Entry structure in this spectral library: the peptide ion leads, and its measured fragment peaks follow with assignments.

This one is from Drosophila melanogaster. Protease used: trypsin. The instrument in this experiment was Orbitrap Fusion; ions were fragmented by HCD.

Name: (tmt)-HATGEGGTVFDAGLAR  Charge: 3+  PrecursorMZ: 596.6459
BEGIN PEAKS
120.081 <19> <imm F>
173.128 <8>
175.119 <23> <y1>
187.071 <8> <GE internal>
198.087 <8>
229.129 <8> <y2-17>
230.170 <34> <intact tag>
244.093 <11> <GEG internal>
248.181 <7>
270.160 <7> <b3^2+>
276.166 <8>
289.666 <8> <b4-18^2+>
298.671 <11> <b4^2+>
339.234 <7> <a1>
349.195 <9>
363.192 <20> <b5^2+>
367.229 <35> <b1>
376.275 <15>
382.698 <7> <b6-18^2+>
391.703 <25> <b6^2+>
416.261 <20> <y4>
420.214 <22> <b7^2+>
438.266 <29> <b2>
452.727 <9>
461.732 <31> <b8-18^2+>
487.298 <96> <y5>
497.269 <14>
539.314 <24> <b3>
602.325 <56> <y6>
697.383 <12> <a5>
725.378 <30> <b5>
749.394 <100> <y7>
782.399 <14> <b6>
839.421 <26> <b7>
848.462 <26> <y8>
896.440 <8>
912.474 <11> <a8>
922.458 <26> <b8-18>
940.469 <18> <b8>
1063.553 <7> <y11>
END PEAKS
Confidence: 0.99

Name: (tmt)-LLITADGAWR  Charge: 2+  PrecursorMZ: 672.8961
BEGIN PEAKS
158.092 <5> <y1-17>
159.092 <17> <imm W>
175.119 <23> <y1>
188.160 <3>
230.170 <46> <intact tag>
248.181 <4>
315.259 <17> <a1>
327.145 <4>
343.254 <36> <b1>
344.171 <13> <y2-17>
376.276 <9>
428.343 <5> <a2>
456.338 <35> <b2>
472.230 <5> <y4-17>
489.257 <100> <y4>
557.802 <3>
558.278 <6>
569.422 <21> <b3>
586.273 <5> <y5-18>
587.256 <5> <y5-17>
604.284 <19> <y5>
619.365 <5>
670.470 <13> <b4>
675.321 <5> <y6>
690.402 <3>
723.496 <3> <b5-18>
741.507 <8> <b5>
759.517 <4>
776.369 <11> <y7>
819.446 <3>
856.534 <24> <b6>
889.453 <12> <y8>
913.556 <10> <b7>
956.599 <3> <a8>
984.593 <11> <b8>
1002.537 <16> <y9>
1115.620 <5>
1186.656 <9>
1187.657 <18>
1189.664 <15>
END PEAKS
Confidence: 0.99

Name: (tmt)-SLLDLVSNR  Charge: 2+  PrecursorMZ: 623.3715
BEGIN PEAKS
175.119 <28> <y1>
230.170 <68> <intact tag>
248.180 <8>
272.135 <10> <y2-17>
289.207 <7> <a1>
301.243 <10>
317.202 <20> <b1>
329.238 <11>
342.140 <9>
345.197 <14>
359.167 <10> <y3-17>
376.275 <52>
416.270 <8>
430.286 <20> <b2>
442.249 <8>
523.344 <14>
529.354 <10>
543.370 <12> <b3>
555.334 <14>
588.346 <74> <y5>
604.386 <8>
614.367 <11> <precursor-18^2+>
614.860 <9> <precursor-17^2+>
642.438 <11>
658.397 <100> <b4>
703.373 <11> <y6>
738.398 <10>
771.481 <45> <b5>
784.403 <11>
816.457 <11> <y7>
867.441 <8>
870.550 <27> <b6>
886.454 <9>
917.586 <14>
929.541 <11> <y8>
1016.573 <14>
1070.591 <8>
1088.608 <75>
1088.689 <10>
1090.698 <9>
END PEAKS
Confidence: 0.99